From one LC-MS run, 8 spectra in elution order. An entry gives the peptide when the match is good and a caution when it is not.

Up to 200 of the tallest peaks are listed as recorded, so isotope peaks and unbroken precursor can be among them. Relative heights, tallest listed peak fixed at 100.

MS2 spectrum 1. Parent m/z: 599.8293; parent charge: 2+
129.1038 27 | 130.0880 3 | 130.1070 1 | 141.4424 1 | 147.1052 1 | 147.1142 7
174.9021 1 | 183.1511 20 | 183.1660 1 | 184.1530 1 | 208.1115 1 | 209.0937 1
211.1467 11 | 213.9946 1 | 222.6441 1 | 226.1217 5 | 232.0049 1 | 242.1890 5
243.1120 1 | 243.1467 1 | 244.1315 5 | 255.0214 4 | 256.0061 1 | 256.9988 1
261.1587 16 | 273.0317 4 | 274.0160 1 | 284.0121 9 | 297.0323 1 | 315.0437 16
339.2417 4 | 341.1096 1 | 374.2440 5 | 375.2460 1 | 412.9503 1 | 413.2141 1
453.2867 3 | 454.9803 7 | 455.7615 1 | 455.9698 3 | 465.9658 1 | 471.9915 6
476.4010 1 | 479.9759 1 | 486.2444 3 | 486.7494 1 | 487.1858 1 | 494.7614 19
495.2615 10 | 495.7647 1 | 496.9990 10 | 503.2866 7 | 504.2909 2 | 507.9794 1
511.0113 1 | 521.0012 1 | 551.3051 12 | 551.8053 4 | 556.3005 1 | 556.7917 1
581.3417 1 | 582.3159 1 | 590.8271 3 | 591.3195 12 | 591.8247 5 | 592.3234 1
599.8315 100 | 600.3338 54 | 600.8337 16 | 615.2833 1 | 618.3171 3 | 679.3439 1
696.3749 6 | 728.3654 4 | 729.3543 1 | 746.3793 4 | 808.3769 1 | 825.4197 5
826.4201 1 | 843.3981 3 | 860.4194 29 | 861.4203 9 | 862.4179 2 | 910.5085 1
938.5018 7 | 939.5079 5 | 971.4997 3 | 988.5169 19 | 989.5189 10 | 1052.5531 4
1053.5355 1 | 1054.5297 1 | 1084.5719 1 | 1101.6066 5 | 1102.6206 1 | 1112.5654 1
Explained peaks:
y1 +K	147.1142
y2 +N	261.1587
y3 +I	374.2440
y4 +E	503.2866
y5 +D	618.3171
y6 +Q	746.3793
y7 +N	860.4194
y8 +K	988.5169
y8++	494.7614
y9 +L	1101.6066
y9++	551.3051
b2 +PL	211.1467
b3 +K	339.2417
b4 +N	453.2867
b5 +Q	581.3417
b6 +D	696.3749
b7 +E	825.4197
b7++	413.2141
b8 +I	938.5018
b9 +N	1052.5531
y1-H2O	129.1038
y1-NH3	130.0880
y2-H2O	243.1467
y2-NH3	244.1315
y6-H2O	728.3654
y6-NH3	729.3543
y7-NH3	843.3981
y8-NH3++	486.2444
y9-NH3	1084.5719
b6-NH3	679.3439
a2	183.1511
a8	910.5085
parent-H2O++	590.8271
parent-NH3++	591.3195
parent++	599.8315
LK internal	242.1890
NQ internal	243.1120
NQDE internal	487.1858
y1-H2O M+1	130.1070
a2 M+1	184.1530
y3 M+1	375.2460
y8-NH3++ M+1	486.7494
y8++ M+1	495.2615
y8++ M+2	495.7647
y4 M+1	504.2909
y9++ M+1	551.8053
parent-NH3++ M+1	591.8247
parent-NH3++ M+2	592.3234
parent++ M+1	600.3338
parent++ M+2	600.8337
b7 M+1	826.4201
y7 M+1	861.4203
y7 M+2	862.4179
b8 M+1	939.5079
y8 M+1	989.5189
Proposed sequence: PLKNQDEINK (0.99)
Elemental formula: C51H87N15O18
Protein: Protein TFG (TFG, Q92734)

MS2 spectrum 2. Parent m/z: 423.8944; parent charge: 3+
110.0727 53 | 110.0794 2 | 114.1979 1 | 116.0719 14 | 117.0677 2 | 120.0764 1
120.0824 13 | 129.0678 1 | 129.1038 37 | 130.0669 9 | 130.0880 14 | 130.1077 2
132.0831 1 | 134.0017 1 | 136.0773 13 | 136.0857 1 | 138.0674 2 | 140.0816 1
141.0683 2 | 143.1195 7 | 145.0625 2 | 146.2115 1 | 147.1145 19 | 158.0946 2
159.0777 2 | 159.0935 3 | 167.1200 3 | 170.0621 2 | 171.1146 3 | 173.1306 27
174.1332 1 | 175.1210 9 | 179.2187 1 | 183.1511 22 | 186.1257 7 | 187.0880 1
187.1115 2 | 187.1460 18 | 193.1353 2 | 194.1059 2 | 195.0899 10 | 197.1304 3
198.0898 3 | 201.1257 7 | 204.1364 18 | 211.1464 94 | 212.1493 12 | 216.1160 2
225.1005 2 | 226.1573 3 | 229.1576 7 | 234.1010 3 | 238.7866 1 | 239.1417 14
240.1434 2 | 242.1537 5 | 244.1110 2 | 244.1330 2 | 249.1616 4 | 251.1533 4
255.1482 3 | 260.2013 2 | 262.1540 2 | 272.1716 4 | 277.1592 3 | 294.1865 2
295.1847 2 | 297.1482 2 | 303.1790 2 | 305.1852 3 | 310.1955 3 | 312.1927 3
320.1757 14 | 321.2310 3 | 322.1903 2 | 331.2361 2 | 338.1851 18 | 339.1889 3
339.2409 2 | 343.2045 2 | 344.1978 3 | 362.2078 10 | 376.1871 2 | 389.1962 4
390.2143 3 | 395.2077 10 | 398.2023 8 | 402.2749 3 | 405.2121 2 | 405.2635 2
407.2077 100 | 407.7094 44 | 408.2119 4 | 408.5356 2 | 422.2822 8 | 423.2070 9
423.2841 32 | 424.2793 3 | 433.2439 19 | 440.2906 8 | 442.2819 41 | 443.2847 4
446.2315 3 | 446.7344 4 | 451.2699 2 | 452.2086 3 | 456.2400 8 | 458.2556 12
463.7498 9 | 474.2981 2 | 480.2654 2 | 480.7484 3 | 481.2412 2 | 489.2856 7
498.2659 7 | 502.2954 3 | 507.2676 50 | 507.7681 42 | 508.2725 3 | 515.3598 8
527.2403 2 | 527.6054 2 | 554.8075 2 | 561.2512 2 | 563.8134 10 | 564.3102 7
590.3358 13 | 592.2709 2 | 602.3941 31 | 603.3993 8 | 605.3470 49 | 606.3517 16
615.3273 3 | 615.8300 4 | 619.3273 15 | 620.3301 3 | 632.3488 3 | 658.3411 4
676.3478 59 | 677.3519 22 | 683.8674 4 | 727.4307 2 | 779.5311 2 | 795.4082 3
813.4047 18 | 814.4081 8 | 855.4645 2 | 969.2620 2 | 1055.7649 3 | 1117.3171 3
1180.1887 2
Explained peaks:
y1 +K	147.1145
y2 +G	204.1364
y3 +T	305.1852
y4 +G	362.2078
y5 +A	433.2439
y6 +W	619.3273
y7 +G	676.3478
y8 +H	813.4047
y8++	407.2077
y9++ +L	463.7498
y10++ +S	507.2676
y11++ +L	563.8134
y1-H2O	129.1038
y1-NH3	130.0880
y2-H2O	186.1257
y2-NH3	187.1115
y4-H2O	344.1978
y7-H2O	658.3411
y8-H2O++	398.2023
y10-H2O++	498.2659
y11-H2O++	554.8075
b2-H2O	239.1417
a1	116.0719
a2	229.1576
AG internal	129.0678
GT-H2O internal	141.0683
GT internal	159.0777
LS-CO internal	173.1306
HG internal	195.0899
LS internal	201.1257
GW-CO internal	216.1160
GW internal	244.1110
LH internal	251.1533
SLH-H2O internal	320.1757
SLH internal	338.1851
SLHG internal	395.2077
LSLH internal	451.2699
HGWA internal	452.2086
imm H	110.0727
imm W	159.0935
y1-H2O M+1	130.1077
LS-CO internal M+1	174.1332
b2-H2O M+1	240.1434
SLH internal M+1	339.1889
y8++ M+1	407.7094
y8++ M+2	408.2119
y10++ M+1	507.7681
y10++ M+2	508.2725
y11++ M+1	564.3102
y6 M+1	620.3301
y7 M+1	677.3519
y8 M+1	814.4081
Proposed sequence: [Acetyl]-TLSLHGWAGTGK (0.99)
Elemental formula: C57H88N16O17
Protein: Torsin-1B (TOR1B, O14657)

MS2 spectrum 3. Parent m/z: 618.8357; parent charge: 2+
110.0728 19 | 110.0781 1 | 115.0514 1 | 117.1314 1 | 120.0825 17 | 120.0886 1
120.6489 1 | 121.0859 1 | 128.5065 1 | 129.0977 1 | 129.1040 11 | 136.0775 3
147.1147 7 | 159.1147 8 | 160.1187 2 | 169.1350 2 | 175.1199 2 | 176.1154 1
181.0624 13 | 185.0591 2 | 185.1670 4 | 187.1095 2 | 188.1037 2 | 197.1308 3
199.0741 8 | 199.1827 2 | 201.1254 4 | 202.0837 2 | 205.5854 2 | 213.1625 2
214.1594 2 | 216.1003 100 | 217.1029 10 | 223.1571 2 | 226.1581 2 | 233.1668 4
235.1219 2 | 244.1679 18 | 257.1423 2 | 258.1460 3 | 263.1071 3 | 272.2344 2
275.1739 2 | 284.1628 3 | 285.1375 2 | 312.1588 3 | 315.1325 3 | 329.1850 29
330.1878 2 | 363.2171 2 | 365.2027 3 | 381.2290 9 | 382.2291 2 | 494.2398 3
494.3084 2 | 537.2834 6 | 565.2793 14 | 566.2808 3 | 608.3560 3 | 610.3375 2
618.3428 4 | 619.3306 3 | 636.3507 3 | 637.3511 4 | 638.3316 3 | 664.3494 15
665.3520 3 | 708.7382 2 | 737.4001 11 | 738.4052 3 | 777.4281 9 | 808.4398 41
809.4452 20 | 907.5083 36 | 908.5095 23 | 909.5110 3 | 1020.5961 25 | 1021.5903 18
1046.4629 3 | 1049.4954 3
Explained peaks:
y1 +K	147.1147
y2 +P	244.1679
y3 +H	381.2290
y4 +L	494.3084
y5 +N	608.3560
y6 +E	737.4001
y7 +A	808.4398
y8 +V	907.5083
y9 +I	1020.5961
b2 +SQ	216.1003
b3 +I	329.1850
y1-H2O	129.1040
y2-H2O	226.1581
y3-H2O	363.2171
b2-NH3	199.0741
b3-NH3	312.1588
a2	188.1037
parent++	618.3428
IV-CO internal	185.1670
IV internal	213.1625
HP internal	235.1219
AEN internal	315.1325
ENLH internal	494.2398
imm H	110.0728
b2 M+1	217.1029
b3 M+1	330.1878
y3 M+1	382.2291
y6 M+1	738.4052
y7 M+1	809.4452
y8 M+1	908.5095
y8 M+2	909.5110
y9 M+1	1021.5903
Proposed sequence: SQIVAENLHPK with an M+1 precursor (0.90)
Elemental formula: C54H90N16O17
Protein: Torsin-1B (TOR1B, O14657)

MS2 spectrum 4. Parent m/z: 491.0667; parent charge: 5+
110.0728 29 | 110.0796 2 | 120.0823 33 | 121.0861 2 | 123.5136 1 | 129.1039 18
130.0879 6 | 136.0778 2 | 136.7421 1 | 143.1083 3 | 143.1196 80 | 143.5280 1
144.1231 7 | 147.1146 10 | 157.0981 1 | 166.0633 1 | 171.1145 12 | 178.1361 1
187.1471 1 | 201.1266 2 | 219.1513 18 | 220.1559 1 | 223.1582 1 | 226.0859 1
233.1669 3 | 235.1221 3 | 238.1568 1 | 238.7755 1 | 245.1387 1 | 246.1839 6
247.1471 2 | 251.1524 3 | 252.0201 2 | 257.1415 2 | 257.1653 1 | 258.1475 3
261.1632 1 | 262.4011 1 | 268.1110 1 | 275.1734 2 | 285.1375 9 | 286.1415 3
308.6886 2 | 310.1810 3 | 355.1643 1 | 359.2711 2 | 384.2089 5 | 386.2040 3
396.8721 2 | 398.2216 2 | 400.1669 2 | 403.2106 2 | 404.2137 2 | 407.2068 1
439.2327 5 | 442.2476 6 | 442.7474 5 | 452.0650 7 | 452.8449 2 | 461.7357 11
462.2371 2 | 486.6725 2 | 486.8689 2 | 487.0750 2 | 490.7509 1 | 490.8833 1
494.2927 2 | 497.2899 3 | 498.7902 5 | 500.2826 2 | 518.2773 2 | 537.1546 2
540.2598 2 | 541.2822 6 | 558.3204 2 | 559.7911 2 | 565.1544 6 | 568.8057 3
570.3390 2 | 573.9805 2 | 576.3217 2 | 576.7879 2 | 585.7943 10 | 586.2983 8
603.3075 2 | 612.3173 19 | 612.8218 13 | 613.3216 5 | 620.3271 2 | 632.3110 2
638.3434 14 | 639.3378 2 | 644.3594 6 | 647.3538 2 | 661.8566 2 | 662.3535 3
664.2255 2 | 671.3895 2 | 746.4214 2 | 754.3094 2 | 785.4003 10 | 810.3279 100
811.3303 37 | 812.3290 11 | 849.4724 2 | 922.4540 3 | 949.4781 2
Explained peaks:
y1 +K	147.1146
y2 +Q	275.1734
y4 +HE	541.2822
y5 +P	638.3434
y6 +F	785.4003
y7 +H	922.4540
y7++	461.7357
y8++ +L	518.2773
y9++ +T	568.8057
y10++ +S	612.3173
y11++ +V	661.8566
y14+++ +HLF	573.9805
b1 +[Carbamyl]-L	157.0981
y1-NH3	130.0879
y2-H2O	257.1653
y2-NH3	258.1475
y3-H2O	386.2040
y5-H2O	620.3271
y9-H2O++	559.7911
y10-H2O++	603.3075
b4-NH3++	235.1221
a1	129.1039
FVH internal	384.2089
HLF internal	398.2216
STLH internal	439.2327
FVHL internal	497.2899
imm H	110.0728
imm F	120.0823
imm F M+1	121.0861
y7++ M+1	462.2371
y10++ M+1	612.8218
y10++ M+2	613.3216
y11++ M+1	662.3535
Proposed sequence: [Carbamyl]-LKSNFVHLFVSTLHFPHEQK (0.99)
Elemental formula: C115H171N31O29
Protein: Torsin-1B (TOR1B, O14657)

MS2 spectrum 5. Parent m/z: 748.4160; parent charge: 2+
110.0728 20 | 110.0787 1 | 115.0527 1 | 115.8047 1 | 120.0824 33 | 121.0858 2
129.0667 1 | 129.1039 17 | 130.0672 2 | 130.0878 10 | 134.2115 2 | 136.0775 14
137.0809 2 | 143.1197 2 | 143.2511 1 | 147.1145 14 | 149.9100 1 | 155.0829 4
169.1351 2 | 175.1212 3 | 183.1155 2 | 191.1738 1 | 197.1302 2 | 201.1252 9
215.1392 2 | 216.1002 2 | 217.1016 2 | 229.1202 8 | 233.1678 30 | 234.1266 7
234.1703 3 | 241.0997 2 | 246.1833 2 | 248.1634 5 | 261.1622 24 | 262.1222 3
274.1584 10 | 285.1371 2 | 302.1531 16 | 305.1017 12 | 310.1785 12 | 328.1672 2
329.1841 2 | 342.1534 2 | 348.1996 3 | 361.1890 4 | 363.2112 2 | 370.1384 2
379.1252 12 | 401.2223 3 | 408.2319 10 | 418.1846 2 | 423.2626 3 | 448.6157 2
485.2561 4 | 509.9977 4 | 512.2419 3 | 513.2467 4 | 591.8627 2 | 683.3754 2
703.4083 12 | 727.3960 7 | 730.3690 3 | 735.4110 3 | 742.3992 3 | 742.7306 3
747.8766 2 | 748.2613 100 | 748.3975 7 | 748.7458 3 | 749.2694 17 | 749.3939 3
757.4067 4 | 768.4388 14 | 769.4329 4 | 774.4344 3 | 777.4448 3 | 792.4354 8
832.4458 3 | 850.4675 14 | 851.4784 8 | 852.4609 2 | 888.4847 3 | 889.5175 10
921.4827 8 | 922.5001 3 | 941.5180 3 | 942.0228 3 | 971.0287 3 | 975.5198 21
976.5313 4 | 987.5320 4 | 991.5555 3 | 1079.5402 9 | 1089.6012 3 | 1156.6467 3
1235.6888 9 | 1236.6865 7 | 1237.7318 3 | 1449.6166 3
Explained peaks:
y1 +K	147.1145
y2 +T	248.1634
y7	703.4083
y8 +A	774.4344
y9 +N	888.4847
y10 +S	975.5198
y12 +FL	1235.6888
b2 +FI	261.1622
b3 +F	408.2319
y1-H2O	129.1039
y1-NH3	130.0878
y8-NH3	757.4067
b8-H2O	832.4458
a2	233.1678
imm F	120.0824
imm F M+1	121.0858
a2 M+1	234.1703
y10 M+1	976.5313
y12 M+1	1236.6865
Proposed sequence: FIFLSNAGGDLITK (0.99)
Elemental formula: C70H110N16O20
Protein: Torsin-1B (TOR1B, O14657)

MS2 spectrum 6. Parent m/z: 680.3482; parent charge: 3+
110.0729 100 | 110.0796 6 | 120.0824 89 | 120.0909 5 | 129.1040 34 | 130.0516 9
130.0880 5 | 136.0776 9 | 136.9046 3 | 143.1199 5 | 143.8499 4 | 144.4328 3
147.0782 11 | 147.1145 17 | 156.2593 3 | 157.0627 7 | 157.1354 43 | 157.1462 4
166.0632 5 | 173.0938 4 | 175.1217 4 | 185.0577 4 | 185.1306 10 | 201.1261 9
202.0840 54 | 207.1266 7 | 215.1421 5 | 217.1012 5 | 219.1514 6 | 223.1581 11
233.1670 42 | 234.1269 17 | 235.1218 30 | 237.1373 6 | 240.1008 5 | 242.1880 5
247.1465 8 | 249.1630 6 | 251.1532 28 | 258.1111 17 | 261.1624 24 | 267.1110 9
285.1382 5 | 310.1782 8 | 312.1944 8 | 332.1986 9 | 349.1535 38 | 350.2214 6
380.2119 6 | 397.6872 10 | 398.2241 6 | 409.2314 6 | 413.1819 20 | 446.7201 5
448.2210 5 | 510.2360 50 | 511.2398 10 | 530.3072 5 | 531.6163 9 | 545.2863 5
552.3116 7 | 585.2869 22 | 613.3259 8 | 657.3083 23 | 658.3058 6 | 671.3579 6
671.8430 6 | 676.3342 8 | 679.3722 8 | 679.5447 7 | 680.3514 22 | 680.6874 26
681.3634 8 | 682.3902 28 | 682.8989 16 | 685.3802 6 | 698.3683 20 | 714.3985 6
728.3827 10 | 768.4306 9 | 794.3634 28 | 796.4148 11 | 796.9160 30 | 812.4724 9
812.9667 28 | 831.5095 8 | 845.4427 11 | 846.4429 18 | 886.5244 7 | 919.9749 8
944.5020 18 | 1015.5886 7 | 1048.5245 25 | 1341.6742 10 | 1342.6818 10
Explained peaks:
y1 +Q	147.0782
y3 +HE	413.1819
y4 +P	510.2360
y5 +F	657.3083
y6 +H	794.3634
y6++	397.6872
y11	1341.6742
y13++ +HL	796.4148
y15+++ +FV	613.3259
b2 +SN	202.0840
b3 +F	349.1535
b4 +V	448.2210
b5 +H	585.2869
b6 +L	698.3683
b7 +F	845.4427
b8 +V	944.5020
y1-NH3	130.0516
y2-H2O	258.1111
b2-NH3	185.0577
parent+++	680.3514
PH-CO internal	207.1266
TL internal	215.1421
FV-CO internal	219.1514
HL-CO internal	223.1581
LF-CO internal	233.1670
PH internal	235.1218
VH internal	237.1373
FV internal	247.1465
HL internal	251.1532
LF internal	261.1624
HE internal	267.1110
HF internal	285.1382
VHL internal	350.2214
HLF internal	398.2241
imm H	110.0729
imm F	120.0824
y4 M+1	511.2398
y5 M+1	658.3058
parent+++ M+1	680.6874
y11 M+1	1342.6818
Proposed sequence: SNFVHLFVSTLHFPHEQ (0.99)
Elemental formula: C96H135N25O25
Protein: Torsin-1B (TOR1B, O14657)

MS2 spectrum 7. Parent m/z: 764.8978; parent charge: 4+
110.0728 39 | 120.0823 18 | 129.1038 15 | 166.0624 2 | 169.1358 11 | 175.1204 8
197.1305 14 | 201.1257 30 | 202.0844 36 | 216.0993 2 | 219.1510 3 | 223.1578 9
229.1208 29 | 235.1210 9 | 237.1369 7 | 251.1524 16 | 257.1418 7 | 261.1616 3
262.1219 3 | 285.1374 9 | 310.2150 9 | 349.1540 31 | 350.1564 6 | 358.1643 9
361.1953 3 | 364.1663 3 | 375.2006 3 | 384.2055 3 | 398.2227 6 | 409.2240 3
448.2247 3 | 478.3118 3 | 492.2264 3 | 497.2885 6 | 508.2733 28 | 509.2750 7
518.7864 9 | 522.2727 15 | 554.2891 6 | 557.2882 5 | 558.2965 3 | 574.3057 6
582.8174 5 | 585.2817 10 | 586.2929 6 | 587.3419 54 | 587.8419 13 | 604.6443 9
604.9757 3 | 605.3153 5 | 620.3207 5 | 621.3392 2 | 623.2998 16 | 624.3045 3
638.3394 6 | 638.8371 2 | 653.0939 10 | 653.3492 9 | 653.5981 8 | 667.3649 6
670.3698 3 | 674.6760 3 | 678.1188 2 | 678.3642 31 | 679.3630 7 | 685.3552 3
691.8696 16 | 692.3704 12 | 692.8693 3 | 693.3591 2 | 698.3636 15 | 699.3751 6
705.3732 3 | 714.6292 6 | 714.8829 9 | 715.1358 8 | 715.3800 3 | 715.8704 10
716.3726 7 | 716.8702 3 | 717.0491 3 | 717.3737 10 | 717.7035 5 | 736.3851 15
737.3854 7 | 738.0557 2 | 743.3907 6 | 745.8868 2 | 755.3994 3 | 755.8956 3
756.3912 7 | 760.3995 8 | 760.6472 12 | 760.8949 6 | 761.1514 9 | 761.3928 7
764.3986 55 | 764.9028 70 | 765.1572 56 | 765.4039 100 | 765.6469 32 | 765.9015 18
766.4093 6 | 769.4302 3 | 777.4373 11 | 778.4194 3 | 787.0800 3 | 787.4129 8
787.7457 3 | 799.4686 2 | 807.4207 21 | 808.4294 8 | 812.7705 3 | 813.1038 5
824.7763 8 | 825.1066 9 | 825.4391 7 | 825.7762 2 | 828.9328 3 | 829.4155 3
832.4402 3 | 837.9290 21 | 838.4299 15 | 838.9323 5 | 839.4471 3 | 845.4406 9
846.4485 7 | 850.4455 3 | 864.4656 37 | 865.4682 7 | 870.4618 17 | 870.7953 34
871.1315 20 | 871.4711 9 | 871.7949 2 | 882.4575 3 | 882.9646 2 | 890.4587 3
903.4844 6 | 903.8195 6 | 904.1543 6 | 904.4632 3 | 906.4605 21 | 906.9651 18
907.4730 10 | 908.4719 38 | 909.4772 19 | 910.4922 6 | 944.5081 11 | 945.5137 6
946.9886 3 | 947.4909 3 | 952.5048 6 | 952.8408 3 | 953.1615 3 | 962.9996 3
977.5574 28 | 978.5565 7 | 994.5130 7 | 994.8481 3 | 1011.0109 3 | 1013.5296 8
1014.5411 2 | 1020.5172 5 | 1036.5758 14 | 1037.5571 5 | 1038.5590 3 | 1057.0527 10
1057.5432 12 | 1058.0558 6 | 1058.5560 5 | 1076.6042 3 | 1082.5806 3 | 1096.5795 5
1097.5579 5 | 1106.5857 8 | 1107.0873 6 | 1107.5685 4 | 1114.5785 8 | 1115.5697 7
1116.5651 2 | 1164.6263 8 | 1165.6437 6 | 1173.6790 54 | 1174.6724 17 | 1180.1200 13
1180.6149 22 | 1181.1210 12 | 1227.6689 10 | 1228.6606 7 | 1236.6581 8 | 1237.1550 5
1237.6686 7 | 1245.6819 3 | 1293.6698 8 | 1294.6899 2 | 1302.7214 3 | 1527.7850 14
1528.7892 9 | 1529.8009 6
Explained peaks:
y7	908.4719
y8 +K	1036.5758
y8++	518.7864
y9 +Q	1164.6263
y9++	582.8174
y10 +E	1293.6698
y11++ +H	715.8704
y12 +P	1527.7850
y13++ +F	837.9290
y14++ +H	906.4605
y14+++	604.6443
y15++ +L	962.9996
y16++ +T	1013.5296
y17++ +S	1057.0527
y18++ +V	1106.5857
y18+++	738.0557
y19++ +F	1180.1200
y19+++	787.0800
y20++ +L	1236.6581
y20+++	824.7763
y21+++ +H	870.4618
y22+++ +V	903.4844
y23+++ +F	952.5048
y23++++	714.6292
b2 +SN	202.0844
b3 +F	349.1540
b4 +V	448.2247
b5 +H	585.2817
b6 +L	698.3636
b7 +F	845.4406
b8 +V	944.5081
b11 +STL	1245.6819
b12++ +H	691.8696
b15++ +FPH	882.4575
b16++ +E	946.9886
b17++ +Q	1011.0109
b18+++ +K	717.0491
y7-H2O	890.4587
y9-NH3++	574.3057
y10-H2O++	638.3394
y12-H2O++	755.3994
y13-H2O++	828.9328
y13-NH3++	829.4155
y18-H2O++	1097.5579
b10-H2O	1114.5785
b11-H2O	1227.6689
b13-H2O++	756.3912
a5	557.2882
a6	670.3698
parent-H2O++++	760.3995
parent-NH3++++	760.6472
parent++++	764.9028
parent++	1528.7892
HL-CO internal	223.1578
PH internal	235.1210
VH internal	237.1369
HL internal	251.1524
HF-CO internal	257.1418
LF internal	261.1616
NF internal	262.1219
HF internal	285.1374
PHE internal	364.1663
FVH internal	384.2055
HLF internal	398.2227
PHEQ internal	492.2264
FVHL internal	497.2885
PHEQK internal	620.3207
imm H	110.0728
imm F	120.0823
b3 M+1	350.1564
a5 M+1	558.2965
y14+++ M+1	604.9757
y14+++ M+2	605.3153
y10-H2O++ M+1	638.8371
b12++ M+1	692.3704
b12++ M+2	692.8693
y23++++ M+1	714.8829
y23++++ M+2	715.1358
y23++++ M+3	715.3800
y11++ M+1	716.3726
y11++ M+2	716.8702
y12-H2O++ M+1	755.8956
parent-NH3++++ M+1	760.8949
parent-NH3++++ M+2	761.1514
parent++++ M+1	765.1572
parent++++ M+2	765.4039
y19+++ M+1	787.4129
y19+++ M+2	787.7457
y20+++ M+1	825.1066
y20+++ M+2	825.4391
y20+++ M+3	825.7762
y13++ M+1	838.4299
y13++ M+2	838.9323
b7 M+1	846.4485
y21+++ M+1	870.7953
y21+++ M+2	871.1315
y21+++ M+3	871.4711
b15++ M+1	882.9646
y22+++ M+1	903.8195
y22+++ M+2	904.1543
y14++ M+1	906.9651
y14++ M+2	907.4730
y7 M+1	909.4772
b8 M+1	945.5137
b16++ M+1	947.4909
y23+++ M+1	952.8408
y18++ M+1	1107.0873
y19++ M+1	1180.6149
y19++ M+2	1181.1210
y20++ M+1	1237.1550
Proposed sequence: SNFVHLFVSTLHFPHEQKIKLYQDQ[Deamidated] (0.75); SNFVHLFVSTLHFPHEQKIKLYQ[Deamidated]DQ (0.25)
The peaks do not settle the modification site.
Protein: Torsin-1B (TOR1B, O14657)

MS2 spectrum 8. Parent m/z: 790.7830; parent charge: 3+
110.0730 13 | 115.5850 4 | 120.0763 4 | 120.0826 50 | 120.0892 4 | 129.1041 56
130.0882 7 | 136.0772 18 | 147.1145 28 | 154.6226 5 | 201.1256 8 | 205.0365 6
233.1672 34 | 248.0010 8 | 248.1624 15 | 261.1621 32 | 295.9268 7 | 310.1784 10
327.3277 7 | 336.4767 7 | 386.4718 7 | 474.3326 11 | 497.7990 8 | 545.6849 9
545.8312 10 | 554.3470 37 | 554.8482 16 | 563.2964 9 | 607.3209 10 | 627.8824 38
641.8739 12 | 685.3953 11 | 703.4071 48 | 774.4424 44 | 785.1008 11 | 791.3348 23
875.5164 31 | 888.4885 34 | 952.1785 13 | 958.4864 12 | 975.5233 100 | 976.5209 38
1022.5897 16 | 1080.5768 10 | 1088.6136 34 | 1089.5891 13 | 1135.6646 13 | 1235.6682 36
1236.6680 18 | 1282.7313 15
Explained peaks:
y1 +K	147.1145
y2 +T	248.1624
y4 +LI	474.3326
y7 +GGD	703.4071
y8 +A	774.4424
y9 +N	888.4885
y10 +S	975.5233
y11 +L	1088.6136
y12 +F	1235.6682
b5	563.2964
b8 +KAI	875.5164
b9 +F	1022.5897
b10 +I	1135.6646
b11 +F	1282.7313
b11++	641.8739
y1-NH3	130.0882
y7-H2O	685.3953
y10-NH3	958.4864
a2	129.1041
parent-NH3+++	785.1008
LS internal	201.1256
IF-CO internal	233.1672
IF internal	261.1621
imm F	120.0826
imm Y	136.0772
y10 M+1	976.5209
y12 M+1	1236.6680
Proposed sequence: GVSYRKAIFIFLSNAGGDLITK (0.99)
Elemental formula: C110H176N28O30
Protein: Torsin-1B (TOR1B, O14657)

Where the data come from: Species: Homo sapiens. Fragmented by HCD.